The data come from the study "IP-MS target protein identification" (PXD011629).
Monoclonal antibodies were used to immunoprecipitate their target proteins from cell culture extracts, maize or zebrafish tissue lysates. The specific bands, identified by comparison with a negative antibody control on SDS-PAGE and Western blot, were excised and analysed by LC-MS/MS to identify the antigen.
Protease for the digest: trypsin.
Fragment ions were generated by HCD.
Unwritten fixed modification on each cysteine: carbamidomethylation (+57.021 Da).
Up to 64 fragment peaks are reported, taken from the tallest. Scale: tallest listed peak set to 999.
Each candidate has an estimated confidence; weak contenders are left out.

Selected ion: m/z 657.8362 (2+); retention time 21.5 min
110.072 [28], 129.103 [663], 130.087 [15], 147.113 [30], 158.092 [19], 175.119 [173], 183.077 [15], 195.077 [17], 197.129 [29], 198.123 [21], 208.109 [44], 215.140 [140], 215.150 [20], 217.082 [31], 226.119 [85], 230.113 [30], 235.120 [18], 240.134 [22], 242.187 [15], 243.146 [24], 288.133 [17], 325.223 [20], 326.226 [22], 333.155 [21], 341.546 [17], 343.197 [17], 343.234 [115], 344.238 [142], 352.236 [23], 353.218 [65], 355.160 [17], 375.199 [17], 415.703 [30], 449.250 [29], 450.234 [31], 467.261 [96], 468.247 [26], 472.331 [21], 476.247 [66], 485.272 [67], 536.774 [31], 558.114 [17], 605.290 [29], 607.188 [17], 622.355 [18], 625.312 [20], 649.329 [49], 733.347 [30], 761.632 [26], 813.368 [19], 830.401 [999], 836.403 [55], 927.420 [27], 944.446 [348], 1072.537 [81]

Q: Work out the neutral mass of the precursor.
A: 1313.658 Da, where the mass equals 2 times (m/z − 1.00728).

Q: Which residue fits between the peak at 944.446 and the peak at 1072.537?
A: The residue matching the gap of 128.091 is lysine (K), residue mass 128.095.

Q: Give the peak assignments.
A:
158.092  y1-17
175.119  y1
198.123  int. PQ-28
215.140  a2
215.150  int. KN-28
226.119  int. PQ
242.187  int. LK
243.146  int. KN
343.234  a3
353.218  b3-18
355.160  int. PQE
375.199  y3
415.703  y7^2
467.261  b4-18
468.247  b4-17
476.247  y4
485.272  b4
536.774  y9^2
605.290  y5
649.329  precursor-17^2
733.347  y6
813.368  y7-17
830.401  y7
927.420  y8-17
944.446  y8
1072.537  y9

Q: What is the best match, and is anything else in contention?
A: ELKNPQETAER (99%)